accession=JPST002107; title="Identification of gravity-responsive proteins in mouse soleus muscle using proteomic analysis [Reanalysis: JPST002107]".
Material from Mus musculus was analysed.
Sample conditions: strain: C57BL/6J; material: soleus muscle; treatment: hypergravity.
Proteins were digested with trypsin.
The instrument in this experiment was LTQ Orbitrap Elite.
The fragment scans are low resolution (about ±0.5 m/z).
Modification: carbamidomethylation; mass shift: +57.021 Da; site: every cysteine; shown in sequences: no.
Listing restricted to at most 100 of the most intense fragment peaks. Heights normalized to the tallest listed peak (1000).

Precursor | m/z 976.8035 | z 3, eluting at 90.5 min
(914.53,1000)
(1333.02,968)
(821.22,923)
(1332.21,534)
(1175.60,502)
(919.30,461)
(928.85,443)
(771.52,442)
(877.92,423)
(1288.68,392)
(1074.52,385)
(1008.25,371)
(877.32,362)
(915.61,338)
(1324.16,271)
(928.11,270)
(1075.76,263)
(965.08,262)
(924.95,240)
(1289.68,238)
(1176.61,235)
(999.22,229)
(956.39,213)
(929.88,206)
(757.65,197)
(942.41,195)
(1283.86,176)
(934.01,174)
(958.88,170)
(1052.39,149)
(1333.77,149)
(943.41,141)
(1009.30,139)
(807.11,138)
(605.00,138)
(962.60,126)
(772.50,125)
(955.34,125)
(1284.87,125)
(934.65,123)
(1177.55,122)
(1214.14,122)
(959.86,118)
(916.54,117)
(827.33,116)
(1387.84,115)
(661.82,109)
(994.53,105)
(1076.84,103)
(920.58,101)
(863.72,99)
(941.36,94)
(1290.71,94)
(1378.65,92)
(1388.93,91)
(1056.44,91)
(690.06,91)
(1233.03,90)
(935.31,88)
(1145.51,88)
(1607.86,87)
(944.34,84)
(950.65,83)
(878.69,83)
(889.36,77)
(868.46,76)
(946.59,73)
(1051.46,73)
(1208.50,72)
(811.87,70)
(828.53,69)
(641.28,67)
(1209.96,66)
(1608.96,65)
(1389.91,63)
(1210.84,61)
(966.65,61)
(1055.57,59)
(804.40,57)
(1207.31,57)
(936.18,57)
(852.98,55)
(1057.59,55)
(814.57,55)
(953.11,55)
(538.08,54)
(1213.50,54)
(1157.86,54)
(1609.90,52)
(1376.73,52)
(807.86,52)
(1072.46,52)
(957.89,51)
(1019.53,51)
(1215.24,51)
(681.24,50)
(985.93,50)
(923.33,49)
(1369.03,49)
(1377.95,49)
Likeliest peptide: AGHPFMWN[Deamidated]EHLGYVLTCPSNLGTGLR - 75%
Labelled peaks:
605.00  b10++
641.28  b6
690.06  b12++
771.52  b13++
804.40  y15++
821.22  b14++
827.33  b7
868.46  b15-H2O++
877.32  b15++
914.53  y9
915.61  y9 iso1
928.11  b16++
942.41  b8
943.41  b8 iso1
1008.25  b17++
1051.46  y19++
1056.44  b18++ or y10-H2O
1074.52  y10
1175.60  y11
1176.61  y11 iso1
1208.50  b10
1213.50  b21++
1233.03  b22-H2O++
1283.86  y22++ or b23-H2O++
1288.68  y12
1289.68  y12 iso1
1332.21  y23++
1378.65  b12
1387.84  y13
1388.93  y13 iso1
1607.86  y15
1608.96  y15 iso1